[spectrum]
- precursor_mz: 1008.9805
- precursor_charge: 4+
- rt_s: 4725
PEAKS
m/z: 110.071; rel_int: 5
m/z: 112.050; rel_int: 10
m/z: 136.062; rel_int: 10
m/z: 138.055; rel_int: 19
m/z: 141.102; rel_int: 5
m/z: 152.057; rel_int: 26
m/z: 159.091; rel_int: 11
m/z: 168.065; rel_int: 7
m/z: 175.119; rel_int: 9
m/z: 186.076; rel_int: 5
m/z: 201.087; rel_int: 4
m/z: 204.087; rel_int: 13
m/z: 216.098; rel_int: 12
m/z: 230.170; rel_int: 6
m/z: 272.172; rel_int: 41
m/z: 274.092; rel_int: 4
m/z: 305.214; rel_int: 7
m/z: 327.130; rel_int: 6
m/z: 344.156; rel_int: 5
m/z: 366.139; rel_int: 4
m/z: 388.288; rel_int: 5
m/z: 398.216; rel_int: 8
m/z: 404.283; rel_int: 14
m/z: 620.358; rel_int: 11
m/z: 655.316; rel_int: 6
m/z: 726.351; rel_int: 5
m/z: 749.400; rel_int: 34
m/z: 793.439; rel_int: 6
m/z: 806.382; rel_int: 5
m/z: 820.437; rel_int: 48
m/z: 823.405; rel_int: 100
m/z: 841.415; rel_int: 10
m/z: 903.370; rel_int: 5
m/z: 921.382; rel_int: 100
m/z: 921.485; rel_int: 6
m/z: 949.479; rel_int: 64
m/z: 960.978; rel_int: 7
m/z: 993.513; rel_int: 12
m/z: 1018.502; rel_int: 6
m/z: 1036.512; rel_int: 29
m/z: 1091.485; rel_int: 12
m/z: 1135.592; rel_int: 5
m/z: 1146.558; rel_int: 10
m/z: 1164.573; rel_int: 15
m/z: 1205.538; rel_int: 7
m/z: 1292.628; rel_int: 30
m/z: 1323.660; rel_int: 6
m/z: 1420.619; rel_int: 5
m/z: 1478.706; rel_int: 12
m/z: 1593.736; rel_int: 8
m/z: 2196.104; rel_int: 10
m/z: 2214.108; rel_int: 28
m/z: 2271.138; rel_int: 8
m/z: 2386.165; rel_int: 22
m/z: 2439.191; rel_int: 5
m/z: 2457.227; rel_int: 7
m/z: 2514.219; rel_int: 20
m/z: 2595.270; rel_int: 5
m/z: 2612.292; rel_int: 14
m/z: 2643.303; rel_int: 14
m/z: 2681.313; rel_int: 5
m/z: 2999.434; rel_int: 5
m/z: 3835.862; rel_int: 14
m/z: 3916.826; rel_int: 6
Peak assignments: 175.119: y1, 272.172: y2, 921.382: y8, 1091.485: y10, 1205.538: y11, 1420.619: y13, 404.283: b1, 620.358: b3, 749.400: b4, 820.437: b5, 949.479: b6, 1036.512: b7, 1164.573: b8, 1292.628: b9, 1478.706: b10, 1593.736: b11, 2214.108: b14, 2271.138: b15, 2386.165: b16, 2514.219: b17, 2999.434: b22, 398.216: y4-H3PO4, 655.316: y6-H3PO4, 726.351: y7-H3PO4, 823.405: y8-H3PO4, 903.370: y8-H2O, 993.513: y10-H3PO4, 2457.227: y21-H3PO4, 2643.303: y22-H3PO4, 1018.502: b7-H2O, 1146.558: b8-H2O, 2196.104: b14-H2O, 2595.270: b18-H2O, 921.485: a6, 201.087: int EA, 216.098: int SQ, 344.156: int SQQ, 159.091: immonium W, 305.214: tag ion
Matches:
1. [TMTpro]-VSEEAESQQWDTSK[TMTpro]GDQVSQNGLPAEQGS[Phospho]PR (prob. 99%)
PTMs: a TMTpro tag on the N-terminus, a TMTpro tag on K14 and phosphorylation on S29 | Monoisotopic mass: 4031.8995 Da | Error: -1.6 ppm | Observed mass: 4031.893 Da | Order not fixed by the main ion series: S2-E3, T12-K14, S19-Q20, P24-S29

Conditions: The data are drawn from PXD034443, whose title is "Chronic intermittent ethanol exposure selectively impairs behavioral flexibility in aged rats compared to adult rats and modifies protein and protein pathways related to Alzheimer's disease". The sample material stems from Rattus norvegicus. Sample details: material: hippocampus; time: young adult (8 weeks old at start); extract: phosphopeptide enrichment; tmt mix: ethanol gavage and water gavage rats; fraction: 10. The digestion used trypsin. The spectra were recorded on Q Exactive HF.